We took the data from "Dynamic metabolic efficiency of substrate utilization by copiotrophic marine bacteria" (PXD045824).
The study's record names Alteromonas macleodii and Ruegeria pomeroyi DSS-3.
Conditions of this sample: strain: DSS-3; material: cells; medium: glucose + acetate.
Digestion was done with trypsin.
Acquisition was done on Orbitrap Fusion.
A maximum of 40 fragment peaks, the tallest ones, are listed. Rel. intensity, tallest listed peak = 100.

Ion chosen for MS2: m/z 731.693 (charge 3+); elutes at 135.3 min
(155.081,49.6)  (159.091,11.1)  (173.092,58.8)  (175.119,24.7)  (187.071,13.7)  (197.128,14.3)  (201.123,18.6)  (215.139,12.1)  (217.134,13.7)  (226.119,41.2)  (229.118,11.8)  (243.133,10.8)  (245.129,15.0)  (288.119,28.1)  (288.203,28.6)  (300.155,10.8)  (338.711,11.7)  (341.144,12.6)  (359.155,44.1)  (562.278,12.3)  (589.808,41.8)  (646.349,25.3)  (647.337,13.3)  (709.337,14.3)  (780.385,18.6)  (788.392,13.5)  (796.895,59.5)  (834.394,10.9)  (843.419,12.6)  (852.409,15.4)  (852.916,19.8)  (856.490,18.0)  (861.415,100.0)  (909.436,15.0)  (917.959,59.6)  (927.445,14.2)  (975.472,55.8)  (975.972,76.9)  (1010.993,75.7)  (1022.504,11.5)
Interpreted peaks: 562.278: y5; 709.337: y6 +F; 780.385: y7 +A; 1022.504: y9 +LE; 589.808: y10^2 +R; 796.895: y14^2; 861.415: y15^2 +E; 917.959: y16^2 +I; 975.472: y17^2 +D; 1010.993: y18^2 +A; 173.092: b2 +AT; 359.155: b4 +AD; 852.409: y15-H2O^2; 155.081: b2-H2O; 226.119: b3-H2O; 341.144: b4-H2O; 187.071: AD internal; 201.123: DI-CO internal; 215.139: IE-CO internal; 229.118: DI internal; 243.133: IE internal; 288.119: TAD internal; 300.155: ADI internal; 852.916: y15-H2O^2 13C; 975.972: y17^2 13C
Interpretation: ATADIEEGLDRLEAFMQARG - almost certain
Mods: none
Elemental formula: C92H149N27O33S
Monoisotopic mass: 2192.0532 Da
Matched intensity: 78%
Backbone bonds with an ion: 10 of 19
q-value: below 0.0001
Taxon: Ruegeria pomeroyi
Precursor neutral mass: 2192.057 Da
Order taken from the database: A1-T2, E7-D10, L12-E13, M16-G20